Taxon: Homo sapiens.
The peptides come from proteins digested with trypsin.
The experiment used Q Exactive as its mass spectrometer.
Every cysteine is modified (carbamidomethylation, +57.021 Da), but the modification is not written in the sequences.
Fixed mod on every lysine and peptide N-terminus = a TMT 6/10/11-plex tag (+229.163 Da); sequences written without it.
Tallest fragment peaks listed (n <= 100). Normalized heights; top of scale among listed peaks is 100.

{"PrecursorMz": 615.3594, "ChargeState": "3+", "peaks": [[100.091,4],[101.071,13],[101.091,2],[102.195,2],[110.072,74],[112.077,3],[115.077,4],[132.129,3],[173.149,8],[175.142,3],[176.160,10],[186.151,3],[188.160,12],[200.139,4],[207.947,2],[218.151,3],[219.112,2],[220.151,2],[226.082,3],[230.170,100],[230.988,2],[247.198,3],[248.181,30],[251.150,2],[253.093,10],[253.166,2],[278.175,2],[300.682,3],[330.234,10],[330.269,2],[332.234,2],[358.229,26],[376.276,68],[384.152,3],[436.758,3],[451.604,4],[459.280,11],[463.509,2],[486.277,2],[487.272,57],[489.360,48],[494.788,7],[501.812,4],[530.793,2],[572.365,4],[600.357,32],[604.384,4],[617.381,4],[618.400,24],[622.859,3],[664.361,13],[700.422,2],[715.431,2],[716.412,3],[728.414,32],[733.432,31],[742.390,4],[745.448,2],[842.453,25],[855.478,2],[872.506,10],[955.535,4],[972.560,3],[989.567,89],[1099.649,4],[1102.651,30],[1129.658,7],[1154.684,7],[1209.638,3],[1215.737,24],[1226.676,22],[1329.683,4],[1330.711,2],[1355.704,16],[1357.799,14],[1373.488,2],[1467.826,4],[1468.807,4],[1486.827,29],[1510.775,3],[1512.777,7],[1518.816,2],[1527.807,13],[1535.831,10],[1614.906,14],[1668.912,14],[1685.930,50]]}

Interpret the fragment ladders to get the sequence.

The neutral mass is 1843.056 Da for the 3+ precursor at m/z 615.3594.

With water plus a proton (19.018) as the starting point, the y ladder from the C-terminus reads:
y1 376.276: +357.258 = K(+229.16)
y2 489.360: +113.084 = L/I
y3 618.400: +129.040 = E
y4 733.432: +115.032 = D
y? 1357.799: +624.367 = a gap that this step does not resolve
y? 1486.827: +129.028 = E
Between the last y ion and the whole peptide (MH+): 357.24 = Q with the terminal +229.16

From the N-terminus, the b series, with one proton (1.007) as its origin:
b1 358.229: +357.222 = Q with the terminal +229.16
b2 487.272: +129.043 = E
b3 600.357: +113.085 = L/I
b4 728.414: +128.057 = Q
b5 842.453: +114.039 = N
b6 955.535: +113.082 = L/I
b8 1226.676: +271.141 = possibly D + R (order not shown)
b9 1355.704: +129.028 = E
b10 1468.807: +113.103 = L/I
Spacing between the final b ion and MH+ minus water: 357.25 = K(+229.16)

Joining the ladders at b 955.535 and y 733.432: 156.10 = R

The peptide assignment is QELQNLRDEIK, for which the calculated mass is 1843.057 Da. Note that the steps do not separate L from I.

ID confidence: almost certain
Peak assignments: {"376.276": "y1", "489.360": "y2", "618.400": "y3", "733.432": "y4", "501.812": "y6²⁺", "622.859": "y8²⁺", "1357.799": "y9", "1486.827": "y10", "358.229": "b1", "487.272": "b2", "600.357": "b3", "728.414": "b4", "842.453": "b5", "955.535": "b6", "1226.676": "b8", "1355.704": "b9", "1468.807": "b10", "715.431": "y4-H2O", "716.412": "y4-NH3", "872.506": "y5-NH3", "436.758": "y5-NH3²⁺", "1099.649": "y7-NH3", "1209.638": "b8-NH3", "330.234": "a1", "459.280": "a2", "572.365": "a3", "700.422": "a4", "101.071": "immonium Q", "230.170": "whole tag"}